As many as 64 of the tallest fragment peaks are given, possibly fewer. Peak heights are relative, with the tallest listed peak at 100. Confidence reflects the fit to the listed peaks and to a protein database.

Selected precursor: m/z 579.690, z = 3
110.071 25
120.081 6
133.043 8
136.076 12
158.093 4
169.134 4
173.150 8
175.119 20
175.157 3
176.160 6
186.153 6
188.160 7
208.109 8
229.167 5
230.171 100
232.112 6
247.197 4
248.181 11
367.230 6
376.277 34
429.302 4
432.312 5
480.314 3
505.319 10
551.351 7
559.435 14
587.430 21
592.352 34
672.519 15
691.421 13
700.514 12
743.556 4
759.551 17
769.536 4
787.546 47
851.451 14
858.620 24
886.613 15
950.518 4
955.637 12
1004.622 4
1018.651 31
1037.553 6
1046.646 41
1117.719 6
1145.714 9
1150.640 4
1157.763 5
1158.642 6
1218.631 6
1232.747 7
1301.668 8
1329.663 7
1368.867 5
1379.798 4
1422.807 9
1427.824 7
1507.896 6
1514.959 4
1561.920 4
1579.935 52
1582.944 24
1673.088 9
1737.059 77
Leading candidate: [TMT6plex]-K[TMT6plex]LSVC[Carbamidomethyl]VSEK[TMT6plex]
Probability: 99%
Not ruled out: none in contention
PTMs: a TMT 6/10/11-plex tag on the N-terminus, a TMT 6/10/11-plex tag on K1, carbamidomethylation on C5 and a TMT 6/10/11-plex tag on K9 | Theoretical neutral mass: 1736.0475 Da | Share of listed intensity explained: 63% | Protein: DIS3-like exonuclease 2 (DIS3L2, Q8IYB7) | Residues: 192-200 | Taxon: Homo sapiens | Residues the ladder does not order: none
Annotation: 133.04 (immonium C(cam)), 230.17 (intact tag), 376.28 (y1), 505.32 (y2), 559.44 (a1), 587.43 (b1), 592.35 (y3), 672.52 (a2), 691.42 (y4), 700.51 (b2), 759.55 (a3), 769.54 (b3-H2O), 787.55 (b3), 851.45 (y5), 858.62 (a4), 886.61 (b4), 950.52 (y6), 1018.65 (a5), 1037.55 (y7), 1046.65 (b5), 1117.72 (a6), 1145.71 (b6), 1150.64 (y8), 1232.75 (b7), 1737.06 (precursor)

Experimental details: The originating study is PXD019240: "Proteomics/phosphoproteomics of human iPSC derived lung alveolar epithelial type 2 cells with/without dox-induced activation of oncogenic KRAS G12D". The sample was obtained from Homo sapiens. Sample conditions: strain: iPSC line with NKX2-1 GFP and SFTPC tdTomato reporters; material: iPSC-derived alveolar epithelial type 2 cells; genotype: doxycycline-inducible KRAS G12D in AAVS1; extract: whole proteome; tmt mix: doxycycline vs vehicle. Proteins were subjected to digestion with trypsin. Data acquired on Q Exactive HF-X. Note that fragments of known charge are reported as if singly charged.